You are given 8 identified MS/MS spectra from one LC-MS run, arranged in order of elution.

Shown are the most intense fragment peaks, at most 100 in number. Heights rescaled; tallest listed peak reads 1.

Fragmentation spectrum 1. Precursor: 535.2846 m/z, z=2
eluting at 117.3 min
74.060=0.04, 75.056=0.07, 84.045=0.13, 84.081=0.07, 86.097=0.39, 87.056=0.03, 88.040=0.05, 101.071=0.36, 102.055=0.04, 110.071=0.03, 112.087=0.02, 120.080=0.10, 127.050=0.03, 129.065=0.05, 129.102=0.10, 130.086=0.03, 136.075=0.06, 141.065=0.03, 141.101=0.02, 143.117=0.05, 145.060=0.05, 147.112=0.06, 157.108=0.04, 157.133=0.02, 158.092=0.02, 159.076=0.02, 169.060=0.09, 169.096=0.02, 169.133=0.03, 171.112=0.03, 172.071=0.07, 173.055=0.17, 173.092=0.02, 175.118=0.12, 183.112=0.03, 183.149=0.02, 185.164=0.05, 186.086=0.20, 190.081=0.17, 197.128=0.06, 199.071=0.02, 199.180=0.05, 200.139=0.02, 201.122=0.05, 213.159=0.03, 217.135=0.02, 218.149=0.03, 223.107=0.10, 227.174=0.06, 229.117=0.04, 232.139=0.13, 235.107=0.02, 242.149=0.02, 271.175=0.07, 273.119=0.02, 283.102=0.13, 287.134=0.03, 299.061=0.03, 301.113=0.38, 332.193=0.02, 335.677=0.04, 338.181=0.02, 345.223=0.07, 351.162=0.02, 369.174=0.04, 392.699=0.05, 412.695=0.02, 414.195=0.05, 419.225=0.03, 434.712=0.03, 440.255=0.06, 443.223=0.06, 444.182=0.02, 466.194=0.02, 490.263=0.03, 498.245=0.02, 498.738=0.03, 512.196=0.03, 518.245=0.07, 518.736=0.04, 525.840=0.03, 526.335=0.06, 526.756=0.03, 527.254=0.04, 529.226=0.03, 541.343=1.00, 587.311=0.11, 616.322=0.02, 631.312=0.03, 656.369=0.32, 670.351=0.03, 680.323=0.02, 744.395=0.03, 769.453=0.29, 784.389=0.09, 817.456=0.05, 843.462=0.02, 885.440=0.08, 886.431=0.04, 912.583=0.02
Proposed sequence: DGQLDPVIGR
ID confidence: 0.99
Theoretical neutral mass: 1068.5564 Da
Intensity explained: 61%
Observed mass: 1068.555 Da
Assignments:
immonium Q-NH3 84.05
immonium L/I 86.10
a1 88.04
immonium Q 101.07
immonium R-NH3 112.09
IG-CO internal 143.12
a2 145.06
y1-H2O 157.11
y1-NH3 158.09
PV-CO internal 169.13
IG internal 171.11
b2 173.06
y1 175.12
VI-CO internal 185.16
GQ internal 186.09
PV internal 197.13
LD-CO internal 201.12
VI internal 213.16
LD internal 229.12
y2 232.14
QL internal 242.15
y5++ 271.18
a3 273.12
b3-H2O 283.10
b3 301.11
y3 345.22
b4 414.20
y8-H2O++ 440.26
b5-NH3 512.20
b5 529.23
y5 541.34
y6 656.37
y7 769.45

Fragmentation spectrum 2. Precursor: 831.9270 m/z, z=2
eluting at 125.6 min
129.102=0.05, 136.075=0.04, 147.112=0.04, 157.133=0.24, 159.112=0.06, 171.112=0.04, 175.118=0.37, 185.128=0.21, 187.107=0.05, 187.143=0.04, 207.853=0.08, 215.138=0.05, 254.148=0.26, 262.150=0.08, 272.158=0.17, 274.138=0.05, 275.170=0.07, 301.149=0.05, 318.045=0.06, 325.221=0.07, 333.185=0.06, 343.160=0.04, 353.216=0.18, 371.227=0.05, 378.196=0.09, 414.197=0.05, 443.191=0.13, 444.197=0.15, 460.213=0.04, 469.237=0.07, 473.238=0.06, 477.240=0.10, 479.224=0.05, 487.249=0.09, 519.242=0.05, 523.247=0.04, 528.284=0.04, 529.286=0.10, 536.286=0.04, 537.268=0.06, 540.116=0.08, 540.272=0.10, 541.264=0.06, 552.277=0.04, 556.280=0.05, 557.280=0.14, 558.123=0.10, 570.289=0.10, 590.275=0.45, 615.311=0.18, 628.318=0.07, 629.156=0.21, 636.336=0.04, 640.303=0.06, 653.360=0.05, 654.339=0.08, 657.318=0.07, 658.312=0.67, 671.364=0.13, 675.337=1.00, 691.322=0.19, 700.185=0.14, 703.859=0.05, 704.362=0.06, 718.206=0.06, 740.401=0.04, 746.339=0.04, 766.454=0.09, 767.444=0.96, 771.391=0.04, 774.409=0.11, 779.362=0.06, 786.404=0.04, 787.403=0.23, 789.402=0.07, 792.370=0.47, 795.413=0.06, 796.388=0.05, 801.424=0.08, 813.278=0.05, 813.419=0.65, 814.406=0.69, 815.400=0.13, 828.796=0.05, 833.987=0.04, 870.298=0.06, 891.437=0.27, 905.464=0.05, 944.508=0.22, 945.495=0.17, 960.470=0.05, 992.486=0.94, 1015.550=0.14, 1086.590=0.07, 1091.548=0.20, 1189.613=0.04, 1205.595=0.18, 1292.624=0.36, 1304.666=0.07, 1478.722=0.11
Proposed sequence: AISVSNVTVTTPDGSSK
ID confidence: 0.99
Theoretical neutral mass: 1661.8472 Da
Intensity explained: 35%
Observed mass: 1661.839 Da
Assignments:
y1-H2O 129.10
y1 147.11
a2 157.13
b2 185.13
b3-H2O 254.15
b3 272.16
SVS internal 274.14
VSN internal 301.15
b4-H2O 353.22
b4 371.23
y4 378.20
y6 590.28
b7-H2O 653.36
b7-NH3 654.34
b7 671.36
y7 691.32
y16-H2O++ 787.40
y8 792.37
y9 891.44
y10 992.49
y11 1091.55
y12 1205.60
y13 1292.62
y15 1478.72

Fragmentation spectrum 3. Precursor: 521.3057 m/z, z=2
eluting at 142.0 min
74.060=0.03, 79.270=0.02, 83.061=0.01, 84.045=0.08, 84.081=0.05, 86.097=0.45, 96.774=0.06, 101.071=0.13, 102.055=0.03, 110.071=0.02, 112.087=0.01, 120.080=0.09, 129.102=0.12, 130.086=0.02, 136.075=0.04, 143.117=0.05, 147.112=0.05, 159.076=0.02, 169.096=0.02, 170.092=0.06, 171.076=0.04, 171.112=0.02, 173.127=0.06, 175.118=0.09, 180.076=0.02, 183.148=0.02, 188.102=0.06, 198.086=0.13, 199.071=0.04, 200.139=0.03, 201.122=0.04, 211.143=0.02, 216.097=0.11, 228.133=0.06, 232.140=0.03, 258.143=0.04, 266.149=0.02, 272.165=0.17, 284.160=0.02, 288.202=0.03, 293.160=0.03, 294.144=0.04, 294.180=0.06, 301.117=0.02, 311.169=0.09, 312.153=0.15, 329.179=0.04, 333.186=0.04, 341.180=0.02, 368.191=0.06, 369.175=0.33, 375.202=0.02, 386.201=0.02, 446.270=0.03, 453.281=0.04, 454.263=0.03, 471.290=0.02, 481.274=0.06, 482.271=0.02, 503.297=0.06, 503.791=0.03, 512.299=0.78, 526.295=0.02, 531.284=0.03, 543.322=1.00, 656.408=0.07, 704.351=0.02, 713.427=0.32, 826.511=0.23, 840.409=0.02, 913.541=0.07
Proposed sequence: QSLGLPLTGR
ID confidence: 0.99
Theoretical neutral mass: 1040.5978 Da
Intensity explained: 80%
Observed mass: 1040.597 Da
Assignments:
immonium T 74.06
immonium Q-NH3 84.05
immonium L/I 86.10
a1 101.07
immonium R-NH3 112.09
LG-CO internal 143.12
TG internal 159.08
LG internal 171.11
SL-CO internal 173.13
y1 175.12
LP-CO internal 183.15
a2 188.10
b2-H2O 198.09
b2-NH3 199.07
SL internal 201.12
LP internal 211.14
b2 216.10
y2 232.14
SLG internal 258.14
y5++ 272.17
b3-H2O 311.17
b3-NH3 312.15
b3 329.18
y3 333.19
b4-H2O 368.19
b4-NH3 369.18
b4 386.20
y4 446.27
b5-H2O 481.27
parent-H2O++ 512.30
y5-NH3 526.30
y5 543.32
y6 656.41
y7 713.43
y8 826.51
y9 913.54

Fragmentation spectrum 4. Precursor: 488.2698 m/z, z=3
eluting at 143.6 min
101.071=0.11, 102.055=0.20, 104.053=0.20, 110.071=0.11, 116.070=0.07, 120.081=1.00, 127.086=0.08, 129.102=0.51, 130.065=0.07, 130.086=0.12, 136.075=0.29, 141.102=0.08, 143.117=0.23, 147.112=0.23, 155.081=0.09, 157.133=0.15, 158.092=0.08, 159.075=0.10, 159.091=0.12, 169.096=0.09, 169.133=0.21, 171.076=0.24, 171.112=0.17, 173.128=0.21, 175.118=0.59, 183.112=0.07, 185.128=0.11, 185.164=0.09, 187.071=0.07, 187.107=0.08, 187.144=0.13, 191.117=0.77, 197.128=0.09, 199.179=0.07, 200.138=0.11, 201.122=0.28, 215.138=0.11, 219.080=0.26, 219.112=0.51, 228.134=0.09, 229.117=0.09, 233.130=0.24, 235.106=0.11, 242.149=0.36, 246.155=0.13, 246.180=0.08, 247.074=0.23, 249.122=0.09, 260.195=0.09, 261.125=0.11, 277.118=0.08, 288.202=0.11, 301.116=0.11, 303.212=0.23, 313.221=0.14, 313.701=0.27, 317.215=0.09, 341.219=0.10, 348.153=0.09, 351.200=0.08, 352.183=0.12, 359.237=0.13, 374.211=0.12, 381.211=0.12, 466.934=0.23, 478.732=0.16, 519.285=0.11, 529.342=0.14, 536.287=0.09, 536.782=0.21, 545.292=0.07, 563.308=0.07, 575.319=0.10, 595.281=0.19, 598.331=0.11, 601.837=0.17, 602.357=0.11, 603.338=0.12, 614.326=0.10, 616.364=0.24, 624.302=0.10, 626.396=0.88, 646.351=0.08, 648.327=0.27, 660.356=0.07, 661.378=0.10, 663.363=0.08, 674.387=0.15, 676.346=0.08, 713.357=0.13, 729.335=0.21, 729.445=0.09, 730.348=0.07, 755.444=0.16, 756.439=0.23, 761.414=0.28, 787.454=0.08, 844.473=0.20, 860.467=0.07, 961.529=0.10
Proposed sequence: M[Oxidation]LLQTVLETDKR
ID confidence: 0.99
Theoretical neutral mass: 1461.7861 Da
Intensity explained: 21%
Observed mass: 1461.788 Da
Assignments:
immonium Q 101.07
immonium E 102.06
immonium M 104.05
y1-NH3 158.09
y1 175.12
b2-CH4SO 197.13
a2 233.13
b2 261.13
y2 303.21
b3 374.21
y6++ 381.21
parent-CH4SO+++ 466.93
y4 519.29
y9-H2O++ 536.29
y9-NH3++ 536.78
y9++ 545.29
y10++ 601.84
y5 648.33
y6 761.41
y7 860.47
y8 961.53

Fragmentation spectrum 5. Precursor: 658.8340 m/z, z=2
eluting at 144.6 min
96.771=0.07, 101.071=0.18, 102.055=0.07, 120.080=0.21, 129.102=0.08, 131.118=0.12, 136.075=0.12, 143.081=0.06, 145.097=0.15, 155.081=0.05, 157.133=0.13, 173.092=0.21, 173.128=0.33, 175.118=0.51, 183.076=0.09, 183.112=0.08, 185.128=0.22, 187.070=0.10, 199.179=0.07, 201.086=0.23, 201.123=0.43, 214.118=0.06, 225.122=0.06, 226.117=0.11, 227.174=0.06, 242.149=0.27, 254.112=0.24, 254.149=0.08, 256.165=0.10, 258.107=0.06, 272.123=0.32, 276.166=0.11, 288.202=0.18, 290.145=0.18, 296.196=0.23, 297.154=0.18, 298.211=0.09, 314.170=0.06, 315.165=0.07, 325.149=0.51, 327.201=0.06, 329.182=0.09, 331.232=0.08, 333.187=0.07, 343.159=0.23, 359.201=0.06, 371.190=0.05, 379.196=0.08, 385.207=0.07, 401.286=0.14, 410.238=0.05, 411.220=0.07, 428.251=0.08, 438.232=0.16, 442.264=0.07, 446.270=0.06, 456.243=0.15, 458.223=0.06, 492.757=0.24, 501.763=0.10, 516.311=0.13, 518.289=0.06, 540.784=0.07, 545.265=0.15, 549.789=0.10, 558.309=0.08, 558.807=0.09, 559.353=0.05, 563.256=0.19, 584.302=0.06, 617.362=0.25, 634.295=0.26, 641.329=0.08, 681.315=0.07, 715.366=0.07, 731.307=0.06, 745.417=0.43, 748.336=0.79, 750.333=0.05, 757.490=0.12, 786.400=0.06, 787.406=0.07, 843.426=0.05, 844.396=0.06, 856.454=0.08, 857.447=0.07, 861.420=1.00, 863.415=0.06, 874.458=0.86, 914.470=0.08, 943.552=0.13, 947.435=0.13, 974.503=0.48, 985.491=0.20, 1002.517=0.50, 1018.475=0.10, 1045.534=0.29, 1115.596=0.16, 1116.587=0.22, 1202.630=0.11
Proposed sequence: ASLMAQLQDPSR
ID confidence: 0.90
Theoretical neutral mass: 1315.6554 Da
Intensity explained: 6%
Observed mass: 1315.653 Da
Assignments:
immonium Q 101.07
y1 175.12
b3-H2O 254.15
y3 359.20
y6 715.37
b8 843.43
y8 914.47
Apparently also in the isolation window: LSLQEQTDIIR, charge 2, m/z 658.36; its peaks: b2 201.12, y2 288.20, y3 401.29, b4 442.26, y4 516.31, y6 745.42, y7 874.46, y8 1002.52, y9 1115.60, y10 1202.63

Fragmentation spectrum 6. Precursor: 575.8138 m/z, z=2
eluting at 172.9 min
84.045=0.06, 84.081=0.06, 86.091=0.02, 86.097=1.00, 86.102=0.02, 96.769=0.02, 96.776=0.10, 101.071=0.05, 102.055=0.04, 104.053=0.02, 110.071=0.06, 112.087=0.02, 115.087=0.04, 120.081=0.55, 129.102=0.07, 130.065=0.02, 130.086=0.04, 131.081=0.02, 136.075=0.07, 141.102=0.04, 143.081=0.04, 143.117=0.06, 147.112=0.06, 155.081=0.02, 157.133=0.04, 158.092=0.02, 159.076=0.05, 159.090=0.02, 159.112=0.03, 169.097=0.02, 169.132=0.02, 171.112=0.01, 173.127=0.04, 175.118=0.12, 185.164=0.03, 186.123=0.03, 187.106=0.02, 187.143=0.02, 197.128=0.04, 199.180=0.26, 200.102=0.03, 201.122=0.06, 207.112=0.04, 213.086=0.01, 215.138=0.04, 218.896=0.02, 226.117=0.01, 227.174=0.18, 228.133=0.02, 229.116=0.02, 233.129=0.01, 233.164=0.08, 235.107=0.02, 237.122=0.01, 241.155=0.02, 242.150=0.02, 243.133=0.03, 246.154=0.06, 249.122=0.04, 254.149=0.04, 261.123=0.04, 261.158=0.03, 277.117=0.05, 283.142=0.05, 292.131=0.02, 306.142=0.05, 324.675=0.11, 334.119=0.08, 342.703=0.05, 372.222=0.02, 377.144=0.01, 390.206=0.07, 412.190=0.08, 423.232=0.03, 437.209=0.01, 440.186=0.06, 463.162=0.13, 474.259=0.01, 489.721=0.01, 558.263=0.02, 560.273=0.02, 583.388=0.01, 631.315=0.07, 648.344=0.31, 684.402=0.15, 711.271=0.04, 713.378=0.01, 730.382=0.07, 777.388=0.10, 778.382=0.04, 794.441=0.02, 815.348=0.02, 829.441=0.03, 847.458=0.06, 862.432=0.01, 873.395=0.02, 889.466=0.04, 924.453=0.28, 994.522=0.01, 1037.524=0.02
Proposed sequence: LLFEPQFTR
ID confidence: 0.99
Theoretical neutral mass: 1149.6182 Da
Intensity explained: 55%
Observed mass: 1149.613 Da
Assignments:
immonium E-H2O 84.05
immonium L/I 86.10
immonium Q 101.07
immonium E 102.06
immonium R-NH3 112.09
immonium F 120.08
y1-NH3 158.09
y1 175.12
a2 199.18
PQ internal 226.12
b2 227.17
LF-CO internal 233.16
FT internal 249.12
LF internal 261.16
FE internal 277.12
y5++ 324.68
y3 423.23
y5-NH3 631.32
y5 648.34
y6 777.39
y7 924.45

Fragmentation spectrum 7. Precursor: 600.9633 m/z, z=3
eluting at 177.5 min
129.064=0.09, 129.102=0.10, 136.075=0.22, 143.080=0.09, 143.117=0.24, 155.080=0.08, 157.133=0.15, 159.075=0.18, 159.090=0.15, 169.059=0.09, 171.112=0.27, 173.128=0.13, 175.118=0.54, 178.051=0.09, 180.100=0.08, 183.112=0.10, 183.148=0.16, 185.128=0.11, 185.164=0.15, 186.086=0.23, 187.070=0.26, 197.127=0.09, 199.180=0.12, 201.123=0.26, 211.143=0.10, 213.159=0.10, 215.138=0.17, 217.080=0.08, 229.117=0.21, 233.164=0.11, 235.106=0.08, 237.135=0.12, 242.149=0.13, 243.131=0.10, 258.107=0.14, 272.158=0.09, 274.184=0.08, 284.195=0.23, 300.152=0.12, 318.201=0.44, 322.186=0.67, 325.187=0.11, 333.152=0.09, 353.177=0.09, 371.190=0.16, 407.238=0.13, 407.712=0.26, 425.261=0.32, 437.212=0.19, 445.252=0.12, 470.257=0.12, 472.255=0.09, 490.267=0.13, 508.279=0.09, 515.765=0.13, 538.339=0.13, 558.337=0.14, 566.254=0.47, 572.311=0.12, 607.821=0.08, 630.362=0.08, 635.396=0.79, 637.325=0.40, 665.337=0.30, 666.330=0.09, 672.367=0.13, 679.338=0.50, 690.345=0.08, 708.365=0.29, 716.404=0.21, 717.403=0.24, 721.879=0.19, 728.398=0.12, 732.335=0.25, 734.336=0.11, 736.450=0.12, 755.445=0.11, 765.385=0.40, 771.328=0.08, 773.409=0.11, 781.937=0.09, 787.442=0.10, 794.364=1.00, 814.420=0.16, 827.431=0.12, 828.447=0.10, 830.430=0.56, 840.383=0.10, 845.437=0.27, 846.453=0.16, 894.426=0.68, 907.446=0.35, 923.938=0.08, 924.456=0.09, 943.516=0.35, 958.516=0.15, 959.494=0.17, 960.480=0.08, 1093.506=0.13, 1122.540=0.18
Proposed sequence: HVGITEAGELDLEDFR
ID confidence: 0.99
Theoretical neutral mass: 1799.8690 Da
Intensity explained: 34%
Observed mass: 1799.868 Da
Assignments:
y1 175.12
b2 237.14
EAG internal 258.11
GIT internal 272.16
GEL internal 300.15
y2 322.19
AGEL internal 371.19
b4 407.24
y3 437.21
y4 566.25
b6 637.33
y5 679.34
b7 708.37
b8 765.39
y6 794.36
b9 894.43
y7 907.45
y9 1093.51
b11 1122.54

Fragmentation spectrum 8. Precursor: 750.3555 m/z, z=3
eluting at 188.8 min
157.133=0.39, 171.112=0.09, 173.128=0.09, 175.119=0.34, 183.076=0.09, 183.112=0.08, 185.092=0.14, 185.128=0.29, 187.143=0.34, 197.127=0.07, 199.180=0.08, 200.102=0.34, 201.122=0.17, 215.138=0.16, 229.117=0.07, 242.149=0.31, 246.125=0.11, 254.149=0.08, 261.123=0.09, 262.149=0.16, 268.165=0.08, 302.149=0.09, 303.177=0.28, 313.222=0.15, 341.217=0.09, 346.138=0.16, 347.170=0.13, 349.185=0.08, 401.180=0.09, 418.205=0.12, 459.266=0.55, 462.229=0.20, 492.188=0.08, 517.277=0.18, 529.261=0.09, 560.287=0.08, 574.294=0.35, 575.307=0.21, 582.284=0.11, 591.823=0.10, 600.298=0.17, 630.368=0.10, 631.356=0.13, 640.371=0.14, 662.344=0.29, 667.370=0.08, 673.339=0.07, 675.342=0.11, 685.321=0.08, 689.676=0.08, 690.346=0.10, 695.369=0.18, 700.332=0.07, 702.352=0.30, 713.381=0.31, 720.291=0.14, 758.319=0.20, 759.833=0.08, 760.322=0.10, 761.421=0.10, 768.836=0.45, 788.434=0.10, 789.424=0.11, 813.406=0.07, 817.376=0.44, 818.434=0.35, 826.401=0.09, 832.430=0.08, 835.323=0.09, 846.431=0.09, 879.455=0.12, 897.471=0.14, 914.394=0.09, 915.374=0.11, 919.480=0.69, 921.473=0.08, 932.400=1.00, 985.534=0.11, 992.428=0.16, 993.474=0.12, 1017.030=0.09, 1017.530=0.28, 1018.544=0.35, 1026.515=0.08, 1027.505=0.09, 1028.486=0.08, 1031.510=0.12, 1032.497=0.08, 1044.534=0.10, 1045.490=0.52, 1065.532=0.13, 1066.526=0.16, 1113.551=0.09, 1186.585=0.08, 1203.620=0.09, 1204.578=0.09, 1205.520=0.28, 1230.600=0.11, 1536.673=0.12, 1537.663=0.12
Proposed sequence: AIGVGDSLPSFC[Carbamidomethyl]LDDQDGVQR
ID confidence: 0.99
Theoretical neutral mass: 2248.0430 Da
Intensity explained: 48%
Observed mass: 2248.045 Da
Assignments:
a2 157.13
IG internal 171.11
SL-CO internal 173.13
y1 175.12
SL-H2O internal 183.11
PS internal 185.09
b2 185.13
SL internal 201.12
LD internal 229.12
b3 242.15
y2 303.18
a4 313.22
b4 341.22
y4 459.27
PSFC[Carbamidomethyl] internal 492.19
y5 574.29
b7-H2O 582.28
b7 600.30
y6-NH3 685.32
b8-H2O 695.37
y6 702.35
b8 713.38
y13-H2O++ 759.83
y13-NH3++ 760.32
y13++ 768.84
y7 817.38
b10-H2O 879.46
b10 897.47
y8-H2O 914.39
y8-NH3 915.37
y8 932.40
b11-H2O 1026.52
b11 1044.53
y9 1045.49
y10 1205.52
y13 1536.67

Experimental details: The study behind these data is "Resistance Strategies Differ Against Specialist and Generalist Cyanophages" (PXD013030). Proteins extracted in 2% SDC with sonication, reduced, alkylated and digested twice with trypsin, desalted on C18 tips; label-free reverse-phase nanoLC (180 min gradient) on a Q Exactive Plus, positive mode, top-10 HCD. Protease used: trypsin. The fragments were produced by HCD.